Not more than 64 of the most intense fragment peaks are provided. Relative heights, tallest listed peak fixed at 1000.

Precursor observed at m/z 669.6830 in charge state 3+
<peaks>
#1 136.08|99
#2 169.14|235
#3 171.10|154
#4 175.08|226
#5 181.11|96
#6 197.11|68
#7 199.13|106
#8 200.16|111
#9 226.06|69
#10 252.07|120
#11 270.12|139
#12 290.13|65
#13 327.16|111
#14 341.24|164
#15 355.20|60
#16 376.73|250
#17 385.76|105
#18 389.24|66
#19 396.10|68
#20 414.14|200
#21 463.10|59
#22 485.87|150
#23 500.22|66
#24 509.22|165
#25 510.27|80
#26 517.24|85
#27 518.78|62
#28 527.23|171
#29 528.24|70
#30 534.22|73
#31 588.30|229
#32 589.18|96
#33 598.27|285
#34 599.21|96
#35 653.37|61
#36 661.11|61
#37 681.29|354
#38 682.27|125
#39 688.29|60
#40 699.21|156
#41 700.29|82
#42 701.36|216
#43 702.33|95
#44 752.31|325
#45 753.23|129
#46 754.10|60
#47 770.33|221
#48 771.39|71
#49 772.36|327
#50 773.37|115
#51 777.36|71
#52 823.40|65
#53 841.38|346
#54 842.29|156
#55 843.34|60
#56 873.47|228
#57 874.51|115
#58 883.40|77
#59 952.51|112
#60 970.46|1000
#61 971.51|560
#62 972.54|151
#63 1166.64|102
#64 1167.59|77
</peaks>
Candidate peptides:
1. (ac)-M(ox)HSLATAAPVPTALAQVDR: confident
Chemical formula: C86H143N25O28S
From protein: CCR4-NOT transcription complex subunit 9 (Cnot9, Q5PQL2)
Species: Rattus norvegicus
Fragment matches:
- y1, 175.08
- y2, 290.13
- y3, 389.24
- y4, 517.24
- y5, 588.30
- y6, 701.36
- y7, 772.36
- y8, 873.47
- y9, 970.46
- y9(2+), 485.87
- y11, 1166.64
- b2, 327.16
- b3, 414.14
- b4, 527.23
- b5, 598.27
- b6, 699.21
- b7, 770.33
- b7(2+), 385.76
- b8, 841.38
- y4-NH3, 500.22
- y9-H2O, 952.51
- b3-H2O, 396.10
- b4-H2O, 509.22
- b6-H2O, 681.29
- b7-H2O, 752.31
- b8-H2O, 823.40
- b4+i, 528.24
- y5+i, 589.18
- b5+i, 599.21
- b6-H2O+i, 682.27
- b6+i, 700.29
- y6+i, 702.33
- b7-H2O+i, 753.23
- b7+i, 771.39
- y7+i, 773.37
- b8+i, 842.29
- y8+i, 874.51
- y9+i, 971.51
- y11+i, 1167.59

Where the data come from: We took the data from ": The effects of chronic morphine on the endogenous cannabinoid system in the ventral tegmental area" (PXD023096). The sample is from Rattus norvegicus. Conditions of this sample: strain: Sprague Dawley; material: ventral tegmental area tissue; extract: RIPA lysate, SDS-PAGE in-gel trypsin digest. MS/MS acquired on Orbitrap Fusion Lumos. Fragment tolerance: 0.5 m/z.